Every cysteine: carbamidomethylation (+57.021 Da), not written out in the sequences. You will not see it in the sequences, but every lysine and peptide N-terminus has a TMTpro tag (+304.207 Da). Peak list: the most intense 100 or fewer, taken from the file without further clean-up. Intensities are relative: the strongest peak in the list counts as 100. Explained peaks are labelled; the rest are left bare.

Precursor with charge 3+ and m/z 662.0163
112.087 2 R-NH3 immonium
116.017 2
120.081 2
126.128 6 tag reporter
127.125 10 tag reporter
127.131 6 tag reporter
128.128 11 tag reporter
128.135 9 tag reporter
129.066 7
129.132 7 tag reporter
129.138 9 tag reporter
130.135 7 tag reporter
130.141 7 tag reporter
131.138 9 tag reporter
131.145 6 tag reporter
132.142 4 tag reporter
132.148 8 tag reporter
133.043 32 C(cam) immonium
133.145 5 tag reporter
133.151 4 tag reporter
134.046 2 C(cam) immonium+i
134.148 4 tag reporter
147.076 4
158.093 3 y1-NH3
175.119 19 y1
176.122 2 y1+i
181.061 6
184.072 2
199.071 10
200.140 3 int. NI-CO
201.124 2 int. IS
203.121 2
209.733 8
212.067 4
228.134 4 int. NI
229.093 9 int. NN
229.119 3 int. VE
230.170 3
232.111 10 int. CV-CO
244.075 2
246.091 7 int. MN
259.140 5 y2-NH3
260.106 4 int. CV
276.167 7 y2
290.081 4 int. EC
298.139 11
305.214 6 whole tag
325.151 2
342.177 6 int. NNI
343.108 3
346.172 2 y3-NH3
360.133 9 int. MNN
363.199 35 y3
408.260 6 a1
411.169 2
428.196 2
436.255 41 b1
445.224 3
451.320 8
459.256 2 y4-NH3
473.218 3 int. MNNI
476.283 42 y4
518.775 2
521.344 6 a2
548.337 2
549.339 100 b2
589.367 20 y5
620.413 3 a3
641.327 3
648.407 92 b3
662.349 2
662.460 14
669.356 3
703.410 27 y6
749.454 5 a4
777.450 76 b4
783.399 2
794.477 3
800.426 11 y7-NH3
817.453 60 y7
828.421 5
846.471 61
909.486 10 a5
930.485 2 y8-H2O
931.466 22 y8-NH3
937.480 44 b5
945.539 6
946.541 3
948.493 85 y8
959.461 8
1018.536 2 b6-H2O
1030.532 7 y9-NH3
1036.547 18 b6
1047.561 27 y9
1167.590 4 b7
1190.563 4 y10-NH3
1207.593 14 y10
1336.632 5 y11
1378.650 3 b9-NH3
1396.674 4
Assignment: MIVECVMNNIISTR
Chance of being right: 0.99
Alternative assignments: none in contention
PTMs: only the fixed ones | Calculated monoisotopic mass: 1983.0276 Da | Matched intensity: 84% | Backbone bonds with an ion: 13 of 13 | Species: Python bivittatus | Order taken from the database: none

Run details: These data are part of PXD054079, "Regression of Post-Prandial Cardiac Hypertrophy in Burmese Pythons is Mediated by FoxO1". The sample was obtained from Python bivittatus. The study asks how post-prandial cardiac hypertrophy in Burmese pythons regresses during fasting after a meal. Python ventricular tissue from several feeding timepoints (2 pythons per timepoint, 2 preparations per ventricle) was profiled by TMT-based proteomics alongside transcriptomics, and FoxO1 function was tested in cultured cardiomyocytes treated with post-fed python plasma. Sample details: material: heart ventricle tissue; mixed: pooled feeding timepoints (TMT multiplex). The proteins were cleaved with trypsin. Mass spectrometer used: Q Exactive HF-X. Fragments with a clear isotope pattern were recalculated as singly charged ions.